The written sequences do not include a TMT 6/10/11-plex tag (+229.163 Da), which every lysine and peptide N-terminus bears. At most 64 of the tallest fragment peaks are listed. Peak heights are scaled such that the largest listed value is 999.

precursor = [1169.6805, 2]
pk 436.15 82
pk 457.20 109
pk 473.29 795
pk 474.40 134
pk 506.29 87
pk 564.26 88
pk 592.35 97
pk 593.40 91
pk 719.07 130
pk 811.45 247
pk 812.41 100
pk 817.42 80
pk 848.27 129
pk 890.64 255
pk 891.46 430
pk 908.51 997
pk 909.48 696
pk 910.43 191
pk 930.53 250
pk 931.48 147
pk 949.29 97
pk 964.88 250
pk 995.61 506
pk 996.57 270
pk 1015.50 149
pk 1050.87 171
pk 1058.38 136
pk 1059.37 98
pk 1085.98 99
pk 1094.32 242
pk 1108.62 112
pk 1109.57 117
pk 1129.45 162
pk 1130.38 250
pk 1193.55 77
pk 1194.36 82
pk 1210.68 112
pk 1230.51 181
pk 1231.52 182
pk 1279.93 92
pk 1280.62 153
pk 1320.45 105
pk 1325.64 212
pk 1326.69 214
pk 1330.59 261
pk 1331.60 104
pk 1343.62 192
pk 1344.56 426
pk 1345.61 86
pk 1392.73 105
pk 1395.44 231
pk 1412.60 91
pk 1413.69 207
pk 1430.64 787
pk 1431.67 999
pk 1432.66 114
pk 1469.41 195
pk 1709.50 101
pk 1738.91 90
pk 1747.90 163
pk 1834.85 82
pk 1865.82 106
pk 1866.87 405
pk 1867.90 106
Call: FQSPQIQATISPPLQPK
ID confidence: 0.99
Next best: none
Explained intensity: 55%
Cleavages seen: 10 of 16
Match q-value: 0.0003
Observed mass: 2337.346 Da
Stretches of unproven order: F1-S3, P4-Q5, P13-Q15, P16-K17
Matched peaks: y(2)+ (473.29) | y(2)+ isotope (474.40) | a(3)+ (564.26) | b(3)+ (592.35) | y(5)+ (811.45) | y(5)+ isotope (812.41) | b(5)+ (817.42) | y(6)-H2O+ (890.64) | y(6)-NH3+ (891.46) | y(6)+ (908.51) | y(6)+ isotope (909.48) | b(6)+ (930.53) | b(6)+ isotope (931.48) | y(7)+ (995.61) | y(7)+ isotope (996.57) | b(7)+ (1058.38) | b(7)+ isotope (1059.37) | y(8)+ (1108.62) | b(8)+ (1129.45) | b(9)+ (1230.51) | y(10)+ (1280.62) | b(10)-H2O+ (1325.64) | b(10)-NH3+ (1326.69) | b(10)+ (1343.62) | b(11)-H2O+ (1412.60) | b(11)-NH3+ (1413.69) | b(11)+ (1430.64) | b(15)+ (1865.82)

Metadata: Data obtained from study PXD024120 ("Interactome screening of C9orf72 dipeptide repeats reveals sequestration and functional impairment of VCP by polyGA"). Taxon: Homo sapiens. The sample: strain: HEK293T; material: cells; extract: streptavidin pull-down of biotinylated proteins; mixed conditions: BioID2 alone, BioID2-polyGP, -polyGA, -polyPA, -polyGR, -polyPR, pools. The peptides come from proteins digested with trypsin. MS/MS on Orbitrap Fusion Lumos, fragmentation by CID. MS2 resolution: low (0.5 m/z tolerance).